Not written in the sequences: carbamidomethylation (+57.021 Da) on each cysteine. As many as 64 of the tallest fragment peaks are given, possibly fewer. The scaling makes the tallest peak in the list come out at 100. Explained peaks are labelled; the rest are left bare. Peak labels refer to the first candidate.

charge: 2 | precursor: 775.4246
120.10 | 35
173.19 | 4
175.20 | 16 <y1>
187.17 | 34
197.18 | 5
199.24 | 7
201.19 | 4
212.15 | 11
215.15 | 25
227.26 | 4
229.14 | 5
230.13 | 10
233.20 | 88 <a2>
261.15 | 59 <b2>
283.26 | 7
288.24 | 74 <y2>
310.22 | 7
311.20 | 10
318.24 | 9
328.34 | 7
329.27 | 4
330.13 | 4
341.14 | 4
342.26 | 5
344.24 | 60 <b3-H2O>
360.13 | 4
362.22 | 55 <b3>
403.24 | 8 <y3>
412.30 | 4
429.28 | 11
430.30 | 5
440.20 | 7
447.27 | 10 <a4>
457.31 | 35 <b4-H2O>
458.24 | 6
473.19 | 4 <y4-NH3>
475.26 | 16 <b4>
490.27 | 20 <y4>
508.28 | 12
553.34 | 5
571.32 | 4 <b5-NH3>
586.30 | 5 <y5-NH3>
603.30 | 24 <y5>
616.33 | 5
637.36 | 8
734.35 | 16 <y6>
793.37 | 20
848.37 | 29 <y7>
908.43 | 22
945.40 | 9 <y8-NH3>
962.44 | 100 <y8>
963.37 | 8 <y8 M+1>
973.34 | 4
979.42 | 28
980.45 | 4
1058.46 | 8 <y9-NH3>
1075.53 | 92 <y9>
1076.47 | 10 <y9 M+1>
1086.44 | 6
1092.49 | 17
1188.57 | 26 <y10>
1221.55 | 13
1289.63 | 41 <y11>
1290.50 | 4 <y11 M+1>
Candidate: FITIINNMLSDIR [high]
Chemical formula: C69H116N18O20S; Theoretical neutral mass: 1548.8334 Da; Explained intensity: 68%; Bonds covered: 11 of 12; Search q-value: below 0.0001; Order taken from the database: F1-I2

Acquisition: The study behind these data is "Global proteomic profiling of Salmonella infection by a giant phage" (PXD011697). The sample was prepared from Salmonella phage SPN3US. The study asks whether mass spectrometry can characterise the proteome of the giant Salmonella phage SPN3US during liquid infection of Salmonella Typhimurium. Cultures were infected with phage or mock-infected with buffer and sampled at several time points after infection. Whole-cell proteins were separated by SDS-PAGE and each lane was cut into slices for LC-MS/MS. Experimental condition: material: cells; medium: M9CA medium with glucose. The proteins were cleaved with trypsin. The instrument used was Orbitrap Fusion Lumos. MS2 resolution: low (0.5 m/z tolerance).